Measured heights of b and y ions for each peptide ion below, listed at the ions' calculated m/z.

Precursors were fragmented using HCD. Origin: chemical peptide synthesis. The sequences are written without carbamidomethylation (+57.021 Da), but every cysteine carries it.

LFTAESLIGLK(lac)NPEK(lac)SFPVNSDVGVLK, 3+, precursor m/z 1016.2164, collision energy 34
picco 147.113: 0.16 y1; picco 260.197: 0.22 y2; picco 261.160: 0.11 b2; picco 362.207: 0.05 b3; picco 416.287: 0.19 y4;
picco 514.293: 0.08 y10++; picco 515.355: 0.17 y5; picco 630.382: 0.09 y6; picco 649.319: 0.07 b6; picco 717.414: 0.08 y7;
picco 762.403: 0.08 b7; picco 831.457: 0.20 y8; picco 844.449: 0.10 y15++; picco 932.509: 0.06 b9; picco 1027.578: 1.00 y10;
picco 1174.647: 0.22 y11; picco 1261.679: 0.22 y12; picco 1461.795: 0.08 y13; picco 1687.890: 0.07 y15

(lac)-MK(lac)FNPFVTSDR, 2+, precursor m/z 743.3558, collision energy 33
picco 175.119: 0.26 y1; picco 204.069: 0.10 b1; picco 290.146: 0.03 y2; picco 377.178: 0.08 y3; picco 404.185: 0.66 b2;
picco 411.211: 0.05 y7++; picco 478.226: 0.36 y4; picco 551.253: 0.05 b3; picco 577.294: 0.14 y5; picco 665.296: 0.02 b4;
picco 724.362: 0.09 y6; picco 762.349: 0.01 b5; picco 821.415: 1.00 y7; picco 935.458: 0.55 y8; picco 1082.526: 0.73 y9;
picco 1282.643: 0.06 y10

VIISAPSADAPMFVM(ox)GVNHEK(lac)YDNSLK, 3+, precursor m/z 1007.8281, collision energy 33
picco 147.113: 0.17 y1; picco 213.160: 1.00 b2; picco 260.197: 0.08 y2; picco 326.244: 0.09 b3; picco 347.229: 0.14 y3;
picco 413.276: 0.07 b4; picco 461.272: 0.21 y4; picco 484.313: 0.03 b5; picco 576.299: 0.12 y5; picco 660.315: 0.02 y10++;
picco 738.360: 0.04 y12++; picco 739.362: 0.17 y6; picco 934.946: 0.06 y15++; picco 939.478: 0.18 y7; picco 1048.993: 0.11 y17++;
picco 1068.521: 0.14 y8; picco 1084.511: 0.06 y18++; picco 1205.580: 0.20 y9; picco 1221.059: 0.03 y21++; picco 1269.586: 0.08 y22++;
picco 1319.623: 0.16 y10; picco 1418.691: 0.05 y11; picco 1475.713: 0.13 y12

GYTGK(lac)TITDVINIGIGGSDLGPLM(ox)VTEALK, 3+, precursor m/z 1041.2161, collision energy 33
picco 147.113: 0.30 y1; picco 221.092: 0.05 b2; picco 260.197: 0.14 y2; picco 322.140: 0.08 b3; picco 331.234: 0.19 y3;
picco 460.277: 0.11 y4; picco 509.286: 0.22 y9++; picco 537.797: 0.14 y10++; picco 554.780: 0.06 b10++; picco 561.324: 0.26 y5;
picco 579.277: 0.14 b5; picco 594.339: 0.06 y11++; picco 660.393: 0.19 y6; picco 680.325: 0.07 b6; picco 793.409: 0.10 b7;
picco 807.428: 0.17 y7; picco 910.475: 0.07 b18++; picco 1009.484: 0.15 b9; picco 1017.565: 0.43 y9; picco 1074.586: 1.00 y10;
picco 1101.568: 0.76 b22++; picco 1108.552: 0.30 b10; picco 1187.670: 0.20 y11; picco 1221.636: 0.17 b11; picco 1221.662: 0.17 y24++;
picco 1302.697: 0.11 y12; picco 1335.679: 0.21 b12; picco 1389.729: 0.20 y13; picco 1446.751: 0.13 y14; picco 1448.763: 0.15 b13;
picco 1503.772: 0.37 y15; picco 1505.785: 0.15 b14; picco 1673.878: 0.07 y17

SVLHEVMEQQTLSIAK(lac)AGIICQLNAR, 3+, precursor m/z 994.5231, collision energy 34
picco 175.119: 0.70 y1; picco 187.108: 0.10 b2; picco 246.156: 0.35 y2; picco 360.199: 0.59 y3; picco 437.251: 0.31 b4;
picco 463.226: 0.08 b8++; picco 473.283: 0.39 y4; picco 527.255: 0.21 b9++; picco 566.293: 0.78 b5; picco 591.285: 0.22 b10++;
picco 601.342: 0.42 y5; picco 641.808: 0.37 b11++; picco 665.362: 1.00 b6; picco 693.880: 1.00 y12++; picco 741.867: 0.09 b13++;
picco 796.402: 0.72 b7; picco 798.409: 0.12 b14++; picco 925.445: 0.91 b8; picco 1044.562: 0.54 y9; picco 1053.503: 0.80 b9;
picco 1181.562: 0.52 b10; picco 1282.610: 0.37 b11; picco 1395.694: 0.27 b12; picco 1398.231: 0.35 y24++; picco 1482.726: 0.19 b13;
picco 1595.810: 0.07 b14; picco 1666.847: 0.32 b15

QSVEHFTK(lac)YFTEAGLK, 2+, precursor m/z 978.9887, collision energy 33
picco 147.113: 0.76 y1; picco 216.098: 0.22 b2; picco 260.197: 0.31 y2; picco 315.166: 0.18 b3; picco 317.218: 0.72 y3;
picco 388.255: 0.96 y4; picco 444.209: 0.17 b4; picco 515.254: 0.08 b8++; picco 517.298: 0.30 y5; picco 581.268: 0.23 b5;
picco 596.785: 0.10 b9++; picco 618.346: 0.41 y6; picco 728.336: 0.24 b6; picco 757.388: 0.54 y12++; picco 765.414: 0.50 y7;
picco 821.909: 0.10 y13++; picco 829.384: 0.16 b7; picco 871.443: 0.09 y14++; picco 914.959: 0.11 y15++; picco 928.477: 0.64 y8;
picco 1029.500: 0.28 b8; picco 1128.594: 0.43 y9; picco 1192.563: 0.29 b9; picco 1229.641: 1.00 y10; picco 1339.632: 0.18 b10;
picco 1376.710: 0.95 y11; picco 1513.769: 0.43 y12; picco 1642.811: 0.20 y13; picco 1697.781: 0.09 b14

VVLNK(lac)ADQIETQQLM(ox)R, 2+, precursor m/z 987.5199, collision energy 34
picco 175.119: 0.50 y1; picco 199.144: 0.98 b2; picco 312.228: 0.21 b3; picco 322.154: 0.25 y2; picco 426.271: 0.20 b4;
picco 435.238: 0.28 y3; picco 563.297: 0.34 y4; picco 626.387: 0.28 b5; picco 691.356: 0.21 y5; picco 697.424: 0.07 b6;
picco 792.403: 0.62 y6; picco 812.451: 0.10 b7; picco 921.446: 0.99 y7; picco 940.510: 0.05 b8; picco 1034.530: 0.53 y8;
picco 1162.589: 0.46 y9; picco 1277.615: 0.88 y10; picco 1348.653: 1.00 y11; picco 1548.769: 0.17 y12; picco 1662.812: 0.11 y13;
picco 1775.896: 0.11 y14